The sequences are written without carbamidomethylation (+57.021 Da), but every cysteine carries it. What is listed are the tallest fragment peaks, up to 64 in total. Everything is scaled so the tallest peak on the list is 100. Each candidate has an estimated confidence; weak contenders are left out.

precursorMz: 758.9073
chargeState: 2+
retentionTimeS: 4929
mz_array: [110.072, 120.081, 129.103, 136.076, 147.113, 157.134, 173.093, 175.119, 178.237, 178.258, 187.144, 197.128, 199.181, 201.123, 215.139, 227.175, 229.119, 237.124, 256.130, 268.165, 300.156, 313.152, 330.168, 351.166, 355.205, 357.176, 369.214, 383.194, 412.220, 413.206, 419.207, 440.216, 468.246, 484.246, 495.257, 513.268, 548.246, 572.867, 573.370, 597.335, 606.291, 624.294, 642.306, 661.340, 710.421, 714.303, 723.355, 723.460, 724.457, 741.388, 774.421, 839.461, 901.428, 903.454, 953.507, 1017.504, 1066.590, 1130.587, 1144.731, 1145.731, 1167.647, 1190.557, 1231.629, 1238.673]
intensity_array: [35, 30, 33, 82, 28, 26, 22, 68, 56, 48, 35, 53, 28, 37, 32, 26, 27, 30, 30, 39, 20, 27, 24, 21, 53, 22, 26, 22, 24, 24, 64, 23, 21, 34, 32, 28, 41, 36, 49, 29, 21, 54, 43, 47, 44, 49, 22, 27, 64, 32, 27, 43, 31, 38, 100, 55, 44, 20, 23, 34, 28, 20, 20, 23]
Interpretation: LTATLNELLEPM[Oxidation]R
How sure: 99%
Close rivals: -
Modifications: oxidation on M12 | Formula: C65H113N17O22S | Error: +2.2 ppm | Explained intensity: 38% | Backbone bonds with an ion: 10 of 12 | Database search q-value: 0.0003 | Measured neutral mass: 1515.800 Da | Stretches of unproven order: L1-T2, P11-M12
Marked peaks: y1 (175.119), a2 (187.144), b2-H2O (197.128), b2 (215.139), b3-H2O (268.165), int LNE (357.176), b4-H2O (369.214), y3 (419.207), y4 (548.246), b6-NH3 (597.335), y5 (661.340), y6-CH4SO (710.421), y6 (774.421), b8-NH3 (839.461), y7 (903.454), y8-CH4SO (953.507), y8 (1017.504), y9-CH4SO (1066.590), y9 (1130.587), y10 (1231.629), y11-CH4SO (1238.673)

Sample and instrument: Species of origin: Moorella thermoacetica ATCC 39073. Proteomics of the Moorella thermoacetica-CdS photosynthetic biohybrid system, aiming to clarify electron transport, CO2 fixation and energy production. Conditions of this sample: strain: ATCC 39073. Digestion: trypsin. Spectra were acquired by HCD fragmentation; the instrument was Orbitrap Fusion Lumos.